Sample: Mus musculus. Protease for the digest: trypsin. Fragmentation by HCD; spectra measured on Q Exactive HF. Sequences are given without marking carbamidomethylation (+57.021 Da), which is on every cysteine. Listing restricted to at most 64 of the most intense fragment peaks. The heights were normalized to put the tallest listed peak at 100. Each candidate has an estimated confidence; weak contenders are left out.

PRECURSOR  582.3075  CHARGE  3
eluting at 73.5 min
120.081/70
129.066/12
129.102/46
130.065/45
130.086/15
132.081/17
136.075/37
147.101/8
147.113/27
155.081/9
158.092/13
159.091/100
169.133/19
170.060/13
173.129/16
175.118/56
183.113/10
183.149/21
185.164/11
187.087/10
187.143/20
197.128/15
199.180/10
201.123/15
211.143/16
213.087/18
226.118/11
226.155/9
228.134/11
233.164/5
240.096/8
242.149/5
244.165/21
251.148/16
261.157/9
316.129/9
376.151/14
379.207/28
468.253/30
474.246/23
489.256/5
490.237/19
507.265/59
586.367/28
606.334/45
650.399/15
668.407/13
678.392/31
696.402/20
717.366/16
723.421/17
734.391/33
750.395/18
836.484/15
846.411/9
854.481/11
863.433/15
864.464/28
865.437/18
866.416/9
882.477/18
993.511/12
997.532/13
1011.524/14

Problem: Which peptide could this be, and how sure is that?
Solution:
1) ESLRPLWEQVQGFR (firm)

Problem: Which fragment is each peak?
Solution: 120.08 is Imm-F, 158.09 is y1-NH3, 159.09 is Imm-W, 173.13 is int SL-CO, 175.12 is y1, 183.11 is int SL-H2O, 183.15 is int PL-CO, 201.12 is int SL, 211.14 is int PL, 228.13 is int QV, 316.13 is int WE, 379.21 is y3, 468.25 is b4-H2O, 489.26 is y4-H2O, 490.24 is y4-NH3, 507.27 is y4, 606.33 is y5, 668.41 is a6, 678.39 is b6-H2O, 696.40 is b6, 717.37 is y6-NH3, 734.39 is y6, 846.41 is y7-NH3, 854.48 is a7, 863.43 is y7, 864.46 is b7-H2O, 882.48 is b7, 993.51 is b8-H2O, 1011.52 is b8

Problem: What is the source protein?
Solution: Lysosomal thioesterase PPT2 (Ppt2, O35448), residues 78 to 91.

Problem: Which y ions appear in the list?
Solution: y1, y3, y4, y5, y6 and y7.

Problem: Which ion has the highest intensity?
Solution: The identity of the m/z 159.091 peak is Imm-W: the immonium ion of tryptophan.